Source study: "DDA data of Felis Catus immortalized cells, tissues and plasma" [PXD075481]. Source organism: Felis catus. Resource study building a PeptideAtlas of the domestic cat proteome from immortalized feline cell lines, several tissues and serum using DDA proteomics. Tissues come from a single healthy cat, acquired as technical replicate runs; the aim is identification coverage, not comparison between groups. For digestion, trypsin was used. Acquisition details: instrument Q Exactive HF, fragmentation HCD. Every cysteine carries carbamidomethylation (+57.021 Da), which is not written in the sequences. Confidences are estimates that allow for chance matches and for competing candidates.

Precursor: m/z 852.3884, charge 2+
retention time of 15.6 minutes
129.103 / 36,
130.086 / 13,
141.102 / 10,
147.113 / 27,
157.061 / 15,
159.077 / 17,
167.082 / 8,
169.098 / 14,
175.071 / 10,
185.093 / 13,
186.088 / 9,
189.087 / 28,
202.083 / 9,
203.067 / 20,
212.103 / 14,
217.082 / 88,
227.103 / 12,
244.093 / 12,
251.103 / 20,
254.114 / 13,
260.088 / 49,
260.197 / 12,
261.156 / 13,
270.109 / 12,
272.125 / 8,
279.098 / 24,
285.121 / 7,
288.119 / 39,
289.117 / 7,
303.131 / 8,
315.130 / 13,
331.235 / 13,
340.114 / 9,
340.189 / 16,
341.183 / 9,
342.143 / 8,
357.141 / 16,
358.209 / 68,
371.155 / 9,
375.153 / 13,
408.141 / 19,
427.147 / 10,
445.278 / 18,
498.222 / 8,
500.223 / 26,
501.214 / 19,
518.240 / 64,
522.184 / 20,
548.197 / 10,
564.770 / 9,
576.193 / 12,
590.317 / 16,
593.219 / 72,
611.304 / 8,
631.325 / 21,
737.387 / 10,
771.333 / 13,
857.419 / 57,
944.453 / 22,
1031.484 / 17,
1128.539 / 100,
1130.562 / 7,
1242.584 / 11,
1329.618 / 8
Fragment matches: 147.113 y1 +K, 261.156 y2 +N, 358.209 y3 +P, 518.240 y4 +C, 631.325 y5 +I, 857.419 y7 +PE, 944.453 y8 +S, 1031.484 y9 +S, 1128.539 y10 +P, 564.770 y10(2+), 1242.584 y11 +N, 1329.618 y12 +S, 217.082 b2 +SE, 288.119 b3 +A, 375.153 b4 +S, 129.103 y1-H2O, 130.086 y1-NH3, 341.183 y3-NH3, 501.214 y4-NH3, 270.109 b3-H2O, 357.141 b4-H2O, 189.087 a2, 157.061 internal-SS-H2O, 159.077 internal-AS, 167.082 internal-PS-H2O, 175.071 internal-SS, 185.093 internal-PS, 202.083 internal-SN, 212.103 internal-NP, 227.103 internal-PE, 254.114 internal-PSS-H2O, 272.125 internal-PSS, 289.117 internal-SSN, 340.189 internal-PEI, 498.222 internal-PSSPE, 611.304 internal-PSSPEI
Candidates, best first:
1) SEASSNPSSPEICPNK (prob. 99%)
Chemical formula: C68H110N20O29S; Calculated monoisotopic mass: 1702.7468 Da; Bond coverage: 13 of 15; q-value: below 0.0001; Species: Felis catus; Precursor neutral mass: 1702.762 Da